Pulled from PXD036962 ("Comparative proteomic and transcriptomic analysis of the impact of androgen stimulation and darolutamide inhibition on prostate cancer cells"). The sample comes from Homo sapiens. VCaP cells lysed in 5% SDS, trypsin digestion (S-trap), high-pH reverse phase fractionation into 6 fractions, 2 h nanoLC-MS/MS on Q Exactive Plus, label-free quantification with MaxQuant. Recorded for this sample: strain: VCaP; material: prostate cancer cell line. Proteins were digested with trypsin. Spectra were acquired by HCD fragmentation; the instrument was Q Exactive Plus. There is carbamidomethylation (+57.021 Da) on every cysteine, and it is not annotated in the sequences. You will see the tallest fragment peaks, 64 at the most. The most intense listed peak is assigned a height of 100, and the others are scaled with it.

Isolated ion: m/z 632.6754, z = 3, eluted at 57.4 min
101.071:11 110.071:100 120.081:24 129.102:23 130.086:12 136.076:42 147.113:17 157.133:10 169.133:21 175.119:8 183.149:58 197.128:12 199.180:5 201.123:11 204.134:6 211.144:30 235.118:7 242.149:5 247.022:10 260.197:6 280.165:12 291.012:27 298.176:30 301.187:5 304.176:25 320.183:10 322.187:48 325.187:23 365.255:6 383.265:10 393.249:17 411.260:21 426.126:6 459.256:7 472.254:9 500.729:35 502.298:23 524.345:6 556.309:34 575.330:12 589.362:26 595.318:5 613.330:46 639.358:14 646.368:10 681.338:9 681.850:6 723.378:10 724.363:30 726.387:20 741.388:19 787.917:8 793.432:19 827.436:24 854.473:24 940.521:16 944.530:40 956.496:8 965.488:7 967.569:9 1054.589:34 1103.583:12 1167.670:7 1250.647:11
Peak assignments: {"147.113": "y1", "260.197": "y2", "502.298": "y5", "639.358": "y6", "320.183": "y6++", "726.387": "y7", "827.436": "y8", "940.521": "y9", "1103.583": "y10", "1250.647": "y11", "787.917": "y14++", "322.187": "b3", "646.368": "b6", "793.432": "b7", "956.496": "b8", "129.102": "y1-H2O", "130.086": "y1-NH3", "304.176": "b3-H2O", "157.133": "a2", "325.187": "internal-PVQ", "472.254": "internal-PVQF", "101.071": "immonium Q", "110.071": "immonium H", "120.081": "immonium F", "136.076": "immonium Y"}
Call: ALHPVQFYLTSHGGQLK
Certainty: confident, 99%
Backbone bonds with an ion: 10 of 16
Source protein: tRNA methyltransferase 10 homolog A (TRMT10A, Q8TBZ6)
Protein's organism: Homo sapiens